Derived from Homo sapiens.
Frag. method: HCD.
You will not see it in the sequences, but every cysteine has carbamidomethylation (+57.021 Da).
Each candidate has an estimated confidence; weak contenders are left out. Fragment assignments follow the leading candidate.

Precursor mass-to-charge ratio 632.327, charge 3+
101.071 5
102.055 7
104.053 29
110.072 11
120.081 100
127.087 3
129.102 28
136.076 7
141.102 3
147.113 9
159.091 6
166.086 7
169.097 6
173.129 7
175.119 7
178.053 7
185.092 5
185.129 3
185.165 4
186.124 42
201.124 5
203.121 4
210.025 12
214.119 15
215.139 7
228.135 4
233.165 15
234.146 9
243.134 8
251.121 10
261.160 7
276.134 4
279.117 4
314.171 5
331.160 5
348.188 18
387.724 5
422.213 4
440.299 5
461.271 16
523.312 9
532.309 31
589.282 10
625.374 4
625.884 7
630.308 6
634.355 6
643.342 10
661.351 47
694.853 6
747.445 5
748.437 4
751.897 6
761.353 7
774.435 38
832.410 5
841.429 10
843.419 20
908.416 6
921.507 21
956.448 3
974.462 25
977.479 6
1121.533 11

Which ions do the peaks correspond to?
147.11 (y1 +K), 234.15 (y2 +S), 348.19 (y3 +N), 461.27 (y4 +L), 532.31 (y5 +A), 661.35 (y6 +E), 774.44 (y7 +L), 387.72 (y7++), 921.51 (y8 +F), 841.43 (y15++), 214.12 (b2 +NV), 843.42 (b8), 422.21 (b8++), 974.46 (b9 +M), 1121.53 (b10 +F), 129.10 (y1-H2O), 331.16 (y3-NH3), 166.09 (y3-NH3++), 643.34 (y6-H2O), 956.45 (b9-H2O), 186.12 (a2), 173.13 (int. VT-CO), 185.13 (int. AL), 201.12 (int. VT), 215.14 (int. LE-CO), 228.14 (int. LN), 233.17 (int. FL-CO), 243.13 (int. LE), 251.12 (int. MF-CO), 261.16 (int. FL), 279.12 (int. MF), 314.17 (int. LEA), 102.06 (immonium E), 104.05 (immonium M), 120.08 (immonium F)

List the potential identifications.
NVGKVTDEMFLEALNSK
Conf.: firm